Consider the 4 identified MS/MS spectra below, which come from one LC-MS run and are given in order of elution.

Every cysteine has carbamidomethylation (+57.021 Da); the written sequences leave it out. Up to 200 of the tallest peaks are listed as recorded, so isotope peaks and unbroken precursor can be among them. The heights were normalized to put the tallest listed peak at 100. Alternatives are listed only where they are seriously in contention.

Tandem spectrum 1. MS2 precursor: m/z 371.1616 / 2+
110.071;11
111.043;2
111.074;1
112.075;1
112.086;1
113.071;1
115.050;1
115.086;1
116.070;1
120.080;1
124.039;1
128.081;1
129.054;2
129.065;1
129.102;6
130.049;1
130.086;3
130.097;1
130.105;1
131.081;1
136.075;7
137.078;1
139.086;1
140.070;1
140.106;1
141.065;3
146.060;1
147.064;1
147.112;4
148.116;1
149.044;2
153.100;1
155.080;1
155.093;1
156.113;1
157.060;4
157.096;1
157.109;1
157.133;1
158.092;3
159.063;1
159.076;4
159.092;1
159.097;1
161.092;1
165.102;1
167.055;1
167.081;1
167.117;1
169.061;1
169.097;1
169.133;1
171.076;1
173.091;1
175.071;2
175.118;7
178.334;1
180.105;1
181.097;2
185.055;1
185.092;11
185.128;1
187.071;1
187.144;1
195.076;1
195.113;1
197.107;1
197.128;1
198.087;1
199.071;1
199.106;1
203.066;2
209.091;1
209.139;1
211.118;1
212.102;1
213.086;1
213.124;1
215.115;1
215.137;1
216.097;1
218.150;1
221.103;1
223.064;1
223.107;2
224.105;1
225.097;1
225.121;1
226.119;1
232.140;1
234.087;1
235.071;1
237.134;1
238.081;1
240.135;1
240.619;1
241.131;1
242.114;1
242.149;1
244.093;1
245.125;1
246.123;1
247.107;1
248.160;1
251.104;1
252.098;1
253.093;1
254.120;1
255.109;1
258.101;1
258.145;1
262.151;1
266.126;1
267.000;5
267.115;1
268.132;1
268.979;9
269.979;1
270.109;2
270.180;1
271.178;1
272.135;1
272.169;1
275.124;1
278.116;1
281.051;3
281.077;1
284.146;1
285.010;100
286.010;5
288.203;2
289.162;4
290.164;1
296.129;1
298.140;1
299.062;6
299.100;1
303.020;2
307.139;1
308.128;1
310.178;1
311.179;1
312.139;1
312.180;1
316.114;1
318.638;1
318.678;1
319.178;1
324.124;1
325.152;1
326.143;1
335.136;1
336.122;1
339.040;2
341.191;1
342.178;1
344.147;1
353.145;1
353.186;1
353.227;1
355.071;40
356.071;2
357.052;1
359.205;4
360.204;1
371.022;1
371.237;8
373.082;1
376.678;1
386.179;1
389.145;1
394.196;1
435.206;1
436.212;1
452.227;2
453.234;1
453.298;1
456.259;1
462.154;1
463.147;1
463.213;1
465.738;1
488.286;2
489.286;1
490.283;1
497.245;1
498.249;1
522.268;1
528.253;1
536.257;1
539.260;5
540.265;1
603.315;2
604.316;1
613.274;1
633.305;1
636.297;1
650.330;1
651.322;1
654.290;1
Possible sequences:
* SDSYGGR - 0.90
Precursor neutral mass: 740.309 Da
Stretches of unproven order: none
Explained peaks: 112.086 is imm R-NH3, 136.075 is imm Y, 137.078 is imm Y iso1, 157.109 is y1-H2O, 158.092 is y1-NH3, 175.071 is a2, 175.118 is y1, 185.055 is b2-H2O, 203.066 is b2, 215.115 is y2-NH3, 232.140 is y2, 272.135 is y3-NH3, 289.162 is y3, 290.164 is y3 iso1, 318.638 is y6-H2O++, 452.227 is y4, 453.234 is y4 iso1, 539.260 is y5, 540.265 is y5 iso1, 654.290 is y6

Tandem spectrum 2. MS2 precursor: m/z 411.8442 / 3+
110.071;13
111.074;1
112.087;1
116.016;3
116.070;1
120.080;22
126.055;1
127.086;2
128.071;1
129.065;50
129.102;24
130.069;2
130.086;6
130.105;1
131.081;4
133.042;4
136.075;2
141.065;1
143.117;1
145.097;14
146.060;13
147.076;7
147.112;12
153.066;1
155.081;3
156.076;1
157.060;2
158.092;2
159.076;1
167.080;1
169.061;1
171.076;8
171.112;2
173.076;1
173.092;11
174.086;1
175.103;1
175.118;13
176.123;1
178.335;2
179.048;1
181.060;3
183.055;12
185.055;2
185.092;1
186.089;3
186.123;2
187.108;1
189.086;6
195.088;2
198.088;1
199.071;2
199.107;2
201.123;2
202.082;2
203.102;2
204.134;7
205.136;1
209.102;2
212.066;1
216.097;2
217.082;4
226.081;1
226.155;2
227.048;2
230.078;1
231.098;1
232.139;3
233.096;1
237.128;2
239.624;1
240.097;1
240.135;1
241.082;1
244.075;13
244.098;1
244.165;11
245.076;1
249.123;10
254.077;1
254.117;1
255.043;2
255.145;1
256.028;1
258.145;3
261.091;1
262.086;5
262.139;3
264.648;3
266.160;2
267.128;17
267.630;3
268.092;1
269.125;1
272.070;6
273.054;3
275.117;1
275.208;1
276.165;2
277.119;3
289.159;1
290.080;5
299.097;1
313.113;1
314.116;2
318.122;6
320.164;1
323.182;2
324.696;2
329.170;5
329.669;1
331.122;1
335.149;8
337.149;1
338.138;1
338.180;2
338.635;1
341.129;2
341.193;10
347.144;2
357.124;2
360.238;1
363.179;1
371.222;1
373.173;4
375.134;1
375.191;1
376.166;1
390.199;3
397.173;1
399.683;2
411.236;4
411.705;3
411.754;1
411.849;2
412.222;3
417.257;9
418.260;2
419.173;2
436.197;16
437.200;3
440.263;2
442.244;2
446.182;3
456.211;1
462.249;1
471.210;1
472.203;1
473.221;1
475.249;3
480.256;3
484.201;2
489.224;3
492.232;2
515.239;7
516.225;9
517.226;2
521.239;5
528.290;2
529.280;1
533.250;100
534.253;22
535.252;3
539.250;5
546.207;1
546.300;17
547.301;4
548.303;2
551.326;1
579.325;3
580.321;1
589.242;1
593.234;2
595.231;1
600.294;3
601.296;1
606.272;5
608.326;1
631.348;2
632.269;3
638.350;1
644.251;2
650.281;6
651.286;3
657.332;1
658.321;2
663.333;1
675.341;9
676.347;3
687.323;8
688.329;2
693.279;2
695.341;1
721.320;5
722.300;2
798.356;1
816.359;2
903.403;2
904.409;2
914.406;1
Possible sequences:
* TDNSESCVHGK - 0.90
Precursor neutral mass: 1232.511 Da
Stretches of unproven order: T1-D2
Explained peaks: 110.071 is imm H, 111.074 is imm H iso1, 129.102 is y1-H2O, 130.086 is y1-NH3, 130.105 is y1-H2O iso1, 133.042 is imm C(cam), 147.112 is y1, 186.123 is y2-H2O, 187.108 is y2-NH3, 189.086 is a2, 199.071 is b2-H2O, 204.134 is y2, 205.136 is y2 iso1, 217.082 is b2, 313.113 is b3-H2O, 323.182 is y3-H2O, 331.122 is b3, 341.193 is y3, 399.683 is y7-H2O++, 440.263 is y4, 600.294 is y5, 601.296 is y5 iso1, 687.323 is y6, 688.329 is y6 iso1, 798.356 is y7-H2O, 816.359 is y7, 903.403 is y8, 904.409 is y8 iso1

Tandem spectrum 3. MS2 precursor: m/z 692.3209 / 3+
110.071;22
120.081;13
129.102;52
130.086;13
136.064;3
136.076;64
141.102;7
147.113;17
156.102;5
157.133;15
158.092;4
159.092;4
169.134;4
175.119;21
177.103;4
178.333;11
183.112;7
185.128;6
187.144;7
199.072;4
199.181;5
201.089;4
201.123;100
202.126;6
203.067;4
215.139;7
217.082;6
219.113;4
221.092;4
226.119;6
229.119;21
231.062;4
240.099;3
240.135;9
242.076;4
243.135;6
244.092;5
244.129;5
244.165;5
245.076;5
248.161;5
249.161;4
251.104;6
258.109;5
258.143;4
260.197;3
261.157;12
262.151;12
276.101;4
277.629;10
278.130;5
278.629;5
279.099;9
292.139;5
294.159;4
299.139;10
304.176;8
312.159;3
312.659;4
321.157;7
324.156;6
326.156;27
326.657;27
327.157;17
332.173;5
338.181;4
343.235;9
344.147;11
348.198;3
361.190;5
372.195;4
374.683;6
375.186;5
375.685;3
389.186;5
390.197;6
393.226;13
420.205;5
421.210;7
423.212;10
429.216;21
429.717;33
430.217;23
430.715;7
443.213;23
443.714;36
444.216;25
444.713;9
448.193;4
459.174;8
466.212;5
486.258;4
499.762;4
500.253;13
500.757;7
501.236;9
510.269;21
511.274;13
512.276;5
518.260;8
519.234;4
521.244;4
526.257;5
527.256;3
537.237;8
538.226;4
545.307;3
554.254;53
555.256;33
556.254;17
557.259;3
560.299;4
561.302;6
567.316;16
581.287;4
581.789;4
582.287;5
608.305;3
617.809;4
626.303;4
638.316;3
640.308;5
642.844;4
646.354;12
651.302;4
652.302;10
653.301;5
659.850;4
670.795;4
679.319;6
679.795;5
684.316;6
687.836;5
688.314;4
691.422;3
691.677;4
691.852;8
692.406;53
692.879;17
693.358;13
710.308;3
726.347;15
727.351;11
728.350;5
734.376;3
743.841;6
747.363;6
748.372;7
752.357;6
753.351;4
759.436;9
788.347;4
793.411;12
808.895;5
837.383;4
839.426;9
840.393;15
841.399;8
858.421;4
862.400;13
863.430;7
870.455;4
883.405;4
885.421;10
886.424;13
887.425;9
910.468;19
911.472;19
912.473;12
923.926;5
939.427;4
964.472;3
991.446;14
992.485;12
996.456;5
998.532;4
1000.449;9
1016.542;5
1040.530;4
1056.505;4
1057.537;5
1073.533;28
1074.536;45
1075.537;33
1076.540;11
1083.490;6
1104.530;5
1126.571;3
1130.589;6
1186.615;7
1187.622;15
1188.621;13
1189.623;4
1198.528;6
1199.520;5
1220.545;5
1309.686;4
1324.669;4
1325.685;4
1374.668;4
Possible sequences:
* DLDDIEDENEQLKQENK - 0.99
Precursor neutral mass: 2073.941 Da
Stretches of unproven order: D1-L2, D7-E8, E10-Q11
Explained peaks: 129.102 is y1-H2O, 130.086 is y1-NH3, 147.113 is y1, 201.123 is a2, 202.126 is a2 iso1, 229.119 is b2, 244.129 is y2-NH3, 261.157 is y2, 344.147 is b3, 372.195 is y3-H2O, 390.197 is y3, 459.174 is b4, 499.762 is y8-H2O++, 500.253 is y4-H2O, 501.236 is y4-NH3, 518.260 is y4, 554.254 is b5-H2O, 555.256 is b5-H2O iso1, 556.254 is b5-H2O iso2, 557.259 is b5-H2O iso3, 646.354 is y5, 679.319 is y11-NH3++, 687.836 is y11++, 743.841 is y12-NH3++, 752.357 is y12++, 759.436 is y6, 808.895 is y13++, 923.926 is y15++, 998.532 is y8-H2O, 1016.542 is y8, 1130.589 is y9, 1374.668 is y11
Probably co-isolated: RHEMPPHIYAITDTAYR, charge 3, m/z 691.01; its peaks: 175.119 is y1, 338.181 is y2, 423.212 is b3, 510.269 is y4, 651.302 is b5, 726.347 is y6, 839.426 is y7, 885.421 is b7, 910.468 is y8, 1073.533 is y9, 1186.615 is y10

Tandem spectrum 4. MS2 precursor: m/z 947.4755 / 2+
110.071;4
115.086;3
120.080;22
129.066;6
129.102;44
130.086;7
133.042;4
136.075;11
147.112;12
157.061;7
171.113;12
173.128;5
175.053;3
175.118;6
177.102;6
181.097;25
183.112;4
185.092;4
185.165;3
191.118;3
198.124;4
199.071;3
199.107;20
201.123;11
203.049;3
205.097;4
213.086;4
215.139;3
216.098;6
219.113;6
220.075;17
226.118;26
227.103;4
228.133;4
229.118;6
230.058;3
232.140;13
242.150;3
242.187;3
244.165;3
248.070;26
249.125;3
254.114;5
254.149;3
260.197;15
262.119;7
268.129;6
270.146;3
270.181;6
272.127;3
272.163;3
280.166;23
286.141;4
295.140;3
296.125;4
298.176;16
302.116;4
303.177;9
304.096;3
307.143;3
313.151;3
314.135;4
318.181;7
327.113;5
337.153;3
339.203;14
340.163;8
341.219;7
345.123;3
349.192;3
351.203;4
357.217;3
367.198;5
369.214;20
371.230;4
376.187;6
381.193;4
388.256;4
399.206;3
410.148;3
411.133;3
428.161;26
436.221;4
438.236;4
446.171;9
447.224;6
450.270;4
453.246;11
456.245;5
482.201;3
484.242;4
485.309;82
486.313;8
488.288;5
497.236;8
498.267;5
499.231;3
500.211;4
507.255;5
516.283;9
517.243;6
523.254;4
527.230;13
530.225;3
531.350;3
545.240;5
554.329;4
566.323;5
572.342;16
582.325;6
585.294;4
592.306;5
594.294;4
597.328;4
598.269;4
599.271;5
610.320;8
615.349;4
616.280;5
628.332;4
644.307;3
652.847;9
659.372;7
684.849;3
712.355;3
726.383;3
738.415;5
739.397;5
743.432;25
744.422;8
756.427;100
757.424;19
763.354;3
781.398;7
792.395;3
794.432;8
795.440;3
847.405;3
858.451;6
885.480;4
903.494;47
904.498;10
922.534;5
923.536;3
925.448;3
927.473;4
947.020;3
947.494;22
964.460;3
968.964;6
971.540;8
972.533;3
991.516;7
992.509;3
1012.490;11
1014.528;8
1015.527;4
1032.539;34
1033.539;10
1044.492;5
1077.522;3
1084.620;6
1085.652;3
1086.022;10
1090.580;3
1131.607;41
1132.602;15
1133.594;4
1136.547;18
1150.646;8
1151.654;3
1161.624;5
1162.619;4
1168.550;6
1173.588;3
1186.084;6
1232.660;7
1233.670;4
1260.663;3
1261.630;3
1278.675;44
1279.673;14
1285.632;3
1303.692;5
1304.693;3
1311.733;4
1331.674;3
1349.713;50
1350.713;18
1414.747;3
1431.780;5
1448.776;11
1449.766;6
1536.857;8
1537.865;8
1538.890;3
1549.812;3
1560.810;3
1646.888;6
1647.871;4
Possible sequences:
* CSPTVAFVEFPSSPQLK - 0.99
Precursor neutral mass: 1892.936 Da
Stretches of unproven order: C1-S2
Explained peaks: 120.080 is imm F, 129.102 is y1-H2O, 130.086 is y1-NH3, 133.042 is a1, 147.112 is y1, 171.113 is internal VA, 173.128 is internal TV-CO, 181.097 is internal PT-H2O, 183.112 is internal TV-H2O, 185.092 is internal SP, 191.118 is internal AF-CO, 198.124 is internal PQ-CO, 199.107 is internal PT, 201.123 is internal TV, 219.113 is internal AF, 220.075 is a2, 226.118 is internal PQ, 229.118 is internal VE, 230.058 is b2-H2O, 242.150 is internal QL, 242.187 is y2-H2O, 248.070 is b2, 254.114 is internal PSS-H2O, 254.149 is internal TVA-H2O, 260.197 is y2, 268.129 is internal SPT-H2O, 272.127 is internal PSS, 272.163 is internal TVA, 280.166 is internal PTV-H2O, 286.141 is internal SPT, 295.140 is internal SPQ-H2O, 298.176 is internal PTV, 313.151 is internal SPQ, 318.181 is internal VAF, 327.113 is b3-H2O, 339.203 is internal PQL, 345.123 is b3, 369.214 is internal PTVA, 371.230 is y3-NH3, 376.187 is internal FVE, 388.256 is y3, 428.161 is b4-H2O, 446.171 is b4, 447.224 is internal AFVE, 485.309 is y4, 486.313 is y4 iso1, 497.236 is internal PSSPQ, 516.283 is internal PTVAF, 517.243 is a5, 523.254 is internal FVEF, 527.230 is b5-H2O, 545.240 is b5, 554.329 is y5-H2O, 572.342 is y5, 598.269 is b6-H2O, 610.320 is internal PSSPQL, 615.349 is internal PTVAFV, 616.280 is b6, 659.372 is y6, 738.415 is y7-H2O, 739.397 is y7-NH3, 756.427 is y7, 757.424 is y7 iso1, 858.451 is y16-H2O++, 885.480 is y8-H2O, 903.494 is y8, 904.498 is y8 iso1, 1014.528 is y9-H2O, 1015.527 is y9-H2O iso1, 1032.539 is y9, 1033.539 is y9 iso1, 1131.607 is y10, 1132.602 is y10 iso1, 1260.663 is y11-H2O, 1278.675 is y11, 1279.673 is y11 iso1, 1349.713 is y12, 1350.713 is y12 iso1, 1448.776 is y13, 1646.888 is y15

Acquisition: Taxon: Homo sapiens. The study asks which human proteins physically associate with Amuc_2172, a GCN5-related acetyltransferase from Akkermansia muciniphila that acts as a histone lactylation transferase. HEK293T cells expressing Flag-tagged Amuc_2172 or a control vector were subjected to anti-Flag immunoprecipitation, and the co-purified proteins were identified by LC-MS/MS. Sample conditions: strain: HEK293T; material: cells; genotype: control vector; treatment: control (empty vector); extract: anti-Flag immunoprecipitation. The protein sample was treated with trypsin for digestion. The fragmentation method was HCD, and the measurements were made on Orbitrap Fusion Lumos.